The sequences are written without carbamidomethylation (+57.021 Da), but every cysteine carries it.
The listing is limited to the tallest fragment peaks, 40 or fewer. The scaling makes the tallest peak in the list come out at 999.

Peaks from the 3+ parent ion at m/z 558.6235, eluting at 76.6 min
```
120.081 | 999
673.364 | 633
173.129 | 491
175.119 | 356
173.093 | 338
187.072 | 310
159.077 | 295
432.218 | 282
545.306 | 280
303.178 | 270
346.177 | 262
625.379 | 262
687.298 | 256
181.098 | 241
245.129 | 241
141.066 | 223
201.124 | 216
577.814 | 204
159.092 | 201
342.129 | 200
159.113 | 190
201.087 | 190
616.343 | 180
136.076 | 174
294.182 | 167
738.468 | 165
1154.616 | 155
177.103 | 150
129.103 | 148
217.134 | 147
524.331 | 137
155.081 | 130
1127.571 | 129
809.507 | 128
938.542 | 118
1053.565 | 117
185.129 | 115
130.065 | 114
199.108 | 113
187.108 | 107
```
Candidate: GEFSVTDEALTHVIR
Chance of being right: 0.99
Formula: C73H116N20O25
Error: +4.0 ppm
Explained intensity: 34%
Bonds covered: 9 of 14
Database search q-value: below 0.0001
Protein's organism: Paracoccus denitrificans
Measured neutral mass: 1672.849 Da
What each peak is: F immonium at 120.081; y1 at 175.119; b2 at 187.072; a2 at 159.077; y5 at 625.379; y10 2+ at 577.814; y6 at 738.468; y10 at 1154.616; y4 at 524.331; y7 at 809.507; y8 at 938.542; y9 at 1053.565

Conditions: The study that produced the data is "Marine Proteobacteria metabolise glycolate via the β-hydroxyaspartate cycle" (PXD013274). The sample was sourced from Paracoccus denitrificans PD1222. The sample: strain: PD1222; material: cells; time: mid-exponential phase; extract: SDS lysate, tryptic peptides (SP3). Digestion protease: trypsin. The spectra were recorded on Q Exactive.